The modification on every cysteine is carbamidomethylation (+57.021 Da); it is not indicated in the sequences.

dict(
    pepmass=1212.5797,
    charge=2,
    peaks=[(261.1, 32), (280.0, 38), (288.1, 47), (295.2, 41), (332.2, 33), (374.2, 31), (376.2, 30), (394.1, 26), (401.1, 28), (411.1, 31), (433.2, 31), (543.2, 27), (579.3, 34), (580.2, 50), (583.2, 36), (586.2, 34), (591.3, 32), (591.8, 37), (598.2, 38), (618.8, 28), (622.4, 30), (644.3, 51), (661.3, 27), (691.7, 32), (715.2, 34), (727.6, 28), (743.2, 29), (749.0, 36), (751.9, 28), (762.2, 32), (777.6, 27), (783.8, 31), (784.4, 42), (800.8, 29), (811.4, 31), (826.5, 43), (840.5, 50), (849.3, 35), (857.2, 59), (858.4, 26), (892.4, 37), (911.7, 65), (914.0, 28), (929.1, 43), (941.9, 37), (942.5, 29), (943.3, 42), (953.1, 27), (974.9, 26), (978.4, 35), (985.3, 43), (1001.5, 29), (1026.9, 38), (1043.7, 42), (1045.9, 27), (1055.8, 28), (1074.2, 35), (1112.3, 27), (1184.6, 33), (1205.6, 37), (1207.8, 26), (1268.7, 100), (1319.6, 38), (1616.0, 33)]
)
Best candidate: ILM[Oxidation]NRPVASNGVNSEDLM[Oxidation]GFLD [very strong]
Backbone bonds with an ion: 9 of 21; Protein: Uncharacterized protein (Tery_2613, Q111L6); Residues: 125-146; Species: Trichodesmium erythraeum; Precursor neutral mass: 2423.145 Da
Identified fragments:
b12	1268.7
b8	911.7
b5	644.3
b7	840.5
y7	826.5
y5	598.2
b3	374.2
b17 2+	914.0
b10	1112.3
y3	394.1

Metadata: The sample was prepared from Trichodesmium erythraeum IMS101. Conditions of this sample: strain: IMS101. The proteins underwent trypsin digestion. Instrument used: Orbitrap Fusion. Low-resolution MS/MS; allow 0.5 m/z on fragment masses.